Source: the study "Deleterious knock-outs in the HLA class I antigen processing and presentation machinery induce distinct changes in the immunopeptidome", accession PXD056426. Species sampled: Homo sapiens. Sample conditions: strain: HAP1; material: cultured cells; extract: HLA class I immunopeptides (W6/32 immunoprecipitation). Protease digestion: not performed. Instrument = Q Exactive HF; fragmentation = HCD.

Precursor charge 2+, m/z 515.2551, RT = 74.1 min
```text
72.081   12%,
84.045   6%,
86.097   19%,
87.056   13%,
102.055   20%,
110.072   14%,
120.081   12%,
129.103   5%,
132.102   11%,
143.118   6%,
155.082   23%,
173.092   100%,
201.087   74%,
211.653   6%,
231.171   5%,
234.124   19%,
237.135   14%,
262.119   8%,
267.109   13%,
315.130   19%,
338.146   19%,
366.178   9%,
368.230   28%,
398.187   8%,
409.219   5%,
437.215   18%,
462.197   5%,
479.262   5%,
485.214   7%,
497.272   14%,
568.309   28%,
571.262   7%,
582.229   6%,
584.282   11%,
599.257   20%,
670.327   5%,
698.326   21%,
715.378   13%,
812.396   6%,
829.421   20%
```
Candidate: AENFAEHVL 0.99
Modified residues: none
Formula: C46H68N12O15
Calculated monoisotopic mass: 1028.4927 Da
Precursor mass error: +2.9 ppm
Backbone bonds with an ion: 7 of 8
Protein's organism: Homo sapiens
Observed mass: 1028.496 Da
Residues whose order the peaks leave open: A1-E2
Assignments: a2 at 173.092; b2 at 201.087; y3 at 368.230; y5 at 568.309; immonium E at 102.055; y7 at 829.421; immonium L/I at 86.097; internal NF-28 at 234.124; b3 at 315.130; internal AEH at 338.146; internal AEHV at 437.215; internal HV at 237.135; y4 at 497.272; immonium H at 110.072; y6 at 715.378; immonium N at 87.056; internal EH at 267.109; immonium V at 72.081; immonium F at 120.081; y1 at 132.102; internal EHV at 366.178; internal NF at 262.119; internal FAEH at 485.214; y7-17 at 812.396; immonium E-18 at 84.045; y2 at 231.171; y4-18 at 479.262; b4 at 462.197